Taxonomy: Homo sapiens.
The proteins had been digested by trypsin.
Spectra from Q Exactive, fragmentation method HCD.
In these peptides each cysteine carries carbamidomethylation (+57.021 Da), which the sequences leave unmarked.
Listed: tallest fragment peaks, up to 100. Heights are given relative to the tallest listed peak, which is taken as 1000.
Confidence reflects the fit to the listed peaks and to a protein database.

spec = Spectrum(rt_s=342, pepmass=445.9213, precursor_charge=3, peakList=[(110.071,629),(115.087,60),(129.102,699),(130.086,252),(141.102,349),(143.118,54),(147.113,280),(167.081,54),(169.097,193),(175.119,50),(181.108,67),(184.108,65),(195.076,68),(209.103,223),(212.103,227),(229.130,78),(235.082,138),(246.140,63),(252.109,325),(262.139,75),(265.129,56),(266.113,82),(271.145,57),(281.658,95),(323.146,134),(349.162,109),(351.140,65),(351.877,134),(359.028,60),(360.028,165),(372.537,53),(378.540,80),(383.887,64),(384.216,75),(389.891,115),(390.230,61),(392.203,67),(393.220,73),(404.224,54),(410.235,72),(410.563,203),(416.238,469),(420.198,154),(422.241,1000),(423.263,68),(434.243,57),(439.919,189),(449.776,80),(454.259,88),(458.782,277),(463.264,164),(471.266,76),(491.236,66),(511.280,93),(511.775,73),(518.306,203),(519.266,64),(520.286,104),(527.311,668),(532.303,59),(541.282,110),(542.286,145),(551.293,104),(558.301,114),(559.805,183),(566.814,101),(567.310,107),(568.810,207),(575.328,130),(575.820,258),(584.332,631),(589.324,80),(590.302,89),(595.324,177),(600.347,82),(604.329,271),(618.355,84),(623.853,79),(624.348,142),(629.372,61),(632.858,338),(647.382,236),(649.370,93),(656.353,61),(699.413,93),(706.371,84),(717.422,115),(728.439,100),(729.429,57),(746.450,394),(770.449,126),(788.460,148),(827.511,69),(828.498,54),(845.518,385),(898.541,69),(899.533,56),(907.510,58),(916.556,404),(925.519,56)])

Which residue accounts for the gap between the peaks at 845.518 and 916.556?
The interval measures 71.038 and matches alanine (A), residue mass 71.037.

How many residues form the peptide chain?
The peptide is 12 residues long.

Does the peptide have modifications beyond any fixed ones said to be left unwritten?
No, none to report.

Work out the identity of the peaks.
110.071 immonium H | 129.102 y1-H2O | 130.086 y1-NH3 | 141.102 a2 | 147.113 y1 | 169.097 b2 | 181.108 int. HA-CO | 184.108 int. PN-CO | 209.103 int. HA | 212.103 int. PN | 252.109 int. NH | 262.139 y2 | 265.129 b3-H2O | 266.113 b3-NH3 | 323.146 int. NHA | 349.162 int. PNH | 351.877 y9(3+) | 389.891 y10(3+) | 390.230 y3 | 392.203 a4 | 420.198 b4 | 422.241 y11(3+) | 423.263 y7(2+) | 439.919 p-H2O(3+) | 449.776 y8-H2O(2+) | 458.782 y8(2+) | 491.236 b5 | 518.306 y9-H2O(2+) | 519.266 int. PNHAV | 527.311 y9(2+) | 575.328 y10-H2O(2+) | 575.820 y10-NH3(2+) | 584.332 y10(2+) | 590.302 b6 | 595.324 b11(2+) | 623.853 y11-H2O(2+) | 624.348 y11-NH3(2+) | 629.372 y5-H2O | 632.858 y11(2+) | 647.382 y5 | 728.439 y6-H2O | 729.429 y6-NH3 | 746.450 y6 | 827.511 y7-H2O | 828.498 y7-NH3 | 845.518 y7 | 898.541 y8-H2O | 899.533 y8-NH3 | 916.556 y8

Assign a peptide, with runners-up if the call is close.
APNHAVVTRKDK
Match confidence: secure, 99%